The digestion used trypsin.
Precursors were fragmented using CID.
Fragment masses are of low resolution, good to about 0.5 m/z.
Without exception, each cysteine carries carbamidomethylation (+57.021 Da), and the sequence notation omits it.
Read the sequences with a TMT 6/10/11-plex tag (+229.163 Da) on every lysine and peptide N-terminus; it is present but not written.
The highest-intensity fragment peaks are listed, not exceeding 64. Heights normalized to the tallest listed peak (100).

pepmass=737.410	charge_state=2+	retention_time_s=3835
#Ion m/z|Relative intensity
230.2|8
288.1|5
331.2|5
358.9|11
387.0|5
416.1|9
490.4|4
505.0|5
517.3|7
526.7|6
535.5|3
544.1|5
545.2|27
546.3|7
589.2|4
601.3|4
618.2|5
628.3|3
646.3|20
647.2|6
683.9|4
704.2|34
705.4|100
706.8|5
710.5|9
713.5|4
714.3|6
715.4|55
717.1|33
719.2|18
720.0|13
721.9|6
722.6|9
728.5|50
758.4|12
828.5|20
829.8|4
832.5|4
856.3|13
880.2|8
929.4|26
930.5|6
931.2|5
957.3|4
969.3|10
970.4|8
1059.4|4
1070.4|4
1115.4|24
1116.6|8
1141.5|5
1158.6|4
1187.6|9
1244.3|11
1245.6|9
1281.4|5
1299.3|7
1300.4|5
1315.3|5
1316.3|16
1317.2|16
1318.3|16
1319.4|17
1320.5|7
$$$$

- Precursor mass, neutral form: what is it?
  Neutral mass: 1472.805 Da; formula: (m/z − 1.00728) × 2.

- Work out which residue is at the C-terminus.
  Arginine, written R.

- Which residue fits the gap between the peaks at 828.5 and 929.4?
  That is a gap of 100.9, so it matches threonine (T) (residue mass 101.0).

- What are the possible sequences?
  1. EGETPLLTASAR, 99%

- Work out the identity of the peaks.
  505.0 = y5; 828.5 = y8; 929.4 = y9; 1115.4 = y11; 358.9 = b1; 416.1 = b2; 545.2 = b3; 646.3 = b4; 856.3 = b6; 969.3 = b7; 1070.4 = b8; 1141.5 = b9; 387.0 = y4-NH3; 601.3 = y6-NH3; 714.3 = y7-NH3; 628.3 = b4-H2O; 1281.4 = b11-H2O; 331.2 = a1; 517.3 = a3; 728.5 = precursor-H2O++; 546.3 = b3 13C; 647.2 = b4 13C; 930.5 = y9 13C; 1116.6 = y11 13C

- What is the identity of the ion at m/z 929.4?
  m/z 929.4 is y9: the last 9 residues (TPLLTASAR), charge 1+.

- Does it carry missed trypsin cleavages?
  No missed cleavages.

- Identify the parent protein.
  Death-associated protein kinase 1 (DAPK1, P53355, Homo sapiens), residues 510 to 521; the same sequence is also encoded elsewhere (other genes: 1).

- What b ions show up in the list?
  b1, b2, b3, b4, b6, b7, b8 and b9.